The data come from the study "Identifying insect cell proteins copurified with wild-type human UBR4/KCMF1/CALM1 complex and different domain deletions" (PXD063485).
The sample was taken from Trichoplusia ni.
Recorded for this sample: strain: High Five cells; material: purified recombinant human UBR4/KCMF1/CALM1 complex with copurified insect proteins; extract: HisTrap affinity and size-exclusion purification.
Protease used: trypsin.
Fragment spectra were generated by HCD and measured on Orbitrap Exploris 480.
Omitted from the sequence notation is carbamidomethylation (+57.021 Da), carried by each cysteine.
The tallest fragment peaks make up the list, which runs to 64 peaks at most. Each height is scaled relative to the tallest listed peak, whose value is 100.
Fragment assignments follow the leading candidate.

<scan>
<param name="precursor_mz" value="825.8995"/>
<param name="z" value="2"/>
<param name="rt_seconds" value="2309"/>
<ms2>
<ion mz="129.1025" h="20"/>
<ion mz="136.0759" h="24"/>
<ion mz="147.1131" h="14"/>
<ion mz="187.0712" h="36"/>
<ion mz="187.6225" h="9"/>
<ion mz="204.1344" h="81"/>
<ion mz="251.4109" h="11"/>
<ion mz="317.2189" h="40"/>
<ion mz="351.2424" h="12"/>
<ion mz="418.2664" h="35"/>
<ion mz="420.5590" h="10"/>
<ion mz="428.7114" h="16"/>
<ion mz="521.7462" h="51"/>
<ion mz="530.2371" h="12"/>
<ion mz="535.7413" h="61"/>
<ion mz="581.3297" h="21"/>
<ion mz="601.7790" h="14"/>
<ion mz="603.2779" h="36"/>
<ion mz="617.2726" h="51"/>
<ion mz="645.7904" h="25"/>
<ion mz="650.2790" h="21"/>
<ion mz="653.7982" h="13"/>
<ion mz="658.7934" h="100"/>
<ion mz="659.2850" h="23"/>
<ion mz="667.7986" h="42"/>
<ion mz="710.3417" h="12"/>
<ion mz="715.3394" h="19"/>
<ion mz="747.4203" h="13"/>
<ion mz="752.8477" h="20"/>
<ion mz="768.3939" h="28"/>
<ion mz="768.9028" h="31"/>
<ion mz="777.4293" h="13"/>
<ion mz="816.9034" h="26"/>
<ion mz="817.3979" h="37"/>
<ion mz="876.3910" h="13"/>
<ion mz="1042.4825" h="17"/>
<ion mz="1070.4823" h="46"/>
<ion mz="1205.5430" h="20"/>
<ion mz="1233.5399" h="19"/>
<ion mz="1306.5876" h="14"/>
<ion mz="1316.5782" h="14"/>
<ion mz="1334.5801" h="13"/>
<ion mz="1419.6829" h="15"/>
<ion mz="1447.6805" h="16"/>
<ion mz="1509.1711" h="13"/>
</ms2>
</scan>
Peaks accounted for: 129.1025 y1-H2O, 136.0759 immonium Y, 147.1131 y1, 187.0712 b2, 204.1344 y2, 317.2189 y3, 418.2664 y4, 535.7413 b10++, 581.3297 y5, 617.2726 b11++, 658.7934 b12-H2O++, 659.2850 b12-NH3++, 667.7986 b12++, 715.3394 b13-H2O++, 752.8477 b14++, 768.3939 y14++, 816.9034 p-H2O++, 817.3979 p-NH3++, 876.3910 b8, 1042.4825 a10, 1070.4823 b10, 1205.5430 a11, 1233.5399 b11, 1306.5876 a12, 1316.5782 b12-H2O, 1334.5801 b12, 1419.6829 a13, 1447.6805 b13
Proposed peptides:
* DAANNYARGHYTIGK - near certain
Modifications: none | Precursor error: -4.0 ppm | Intensity explained: 73% | Bond coverage: 8 of 14 | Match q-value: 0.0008 | Neutral mass: 1649.784 Da | Peptide ends: one end was not made by the enzyme | Residues the ladder does not order: A3-R8, G9-H10